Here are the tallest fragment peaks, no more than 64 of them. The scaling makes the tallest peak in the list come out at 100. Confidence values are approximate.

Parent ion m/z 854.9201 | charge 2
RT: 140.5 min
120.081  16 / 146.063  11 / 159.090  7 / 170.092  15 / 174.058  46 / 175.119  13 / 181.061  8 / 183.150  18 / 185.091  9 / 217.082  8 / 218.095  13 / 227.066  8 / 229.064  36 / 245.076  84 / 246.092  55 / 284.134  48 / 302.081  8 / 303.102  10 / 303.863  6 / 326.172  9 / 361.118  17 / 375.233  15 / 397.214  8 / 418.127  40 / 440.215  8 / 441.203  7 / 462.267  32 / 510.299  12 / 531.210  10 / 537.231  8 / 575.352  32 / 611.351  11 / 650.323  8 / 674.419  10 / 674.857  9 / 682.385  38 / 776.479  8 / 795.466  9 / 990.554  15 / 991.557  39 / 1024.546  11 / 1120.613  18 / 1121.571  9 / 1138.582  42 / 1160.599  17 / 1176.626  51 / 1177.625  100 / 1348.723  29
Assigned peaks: 218.10 a2, 229.06 b2-NH3, 246.09 b2, 284.13 y2, 326.17 internal DPL, 361.12 b3, 397.21 y3, 440.22 internal DPLN, 510.30 y4, 611.35 y5, 674.86 y12++, 682.39 y6, 795.47 y7, 1024.55 y9, 1121.57 y10-NH3, 1138.58 y10, 1348.72 y12
Peptide candidates:
1. NMDPLNDNIATLLHQ - almost certain
Mods: none
Calculated monoisotopic mass: 1707.8250 Da
Explained intensity: 35%
Cleavages seen: 10 of 14
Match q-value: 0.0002
From protein: Myosin-9 (Myh9, Q8VDD5)
Location: 588-602
Protein's organism: Mus musculus
Neutral mass: 1707.826 Da

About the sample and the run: The sample derives from Mus musculus. The sample: strain: Pkd1 flox/flox; Pax8rtTA; TetOCre; material: primary kidney cell culture; extract: anti-Anks3 immunoprecipitate, 75 kDa gel band. Digested with trypsin. These spectra were measured on Q Exactive Plus.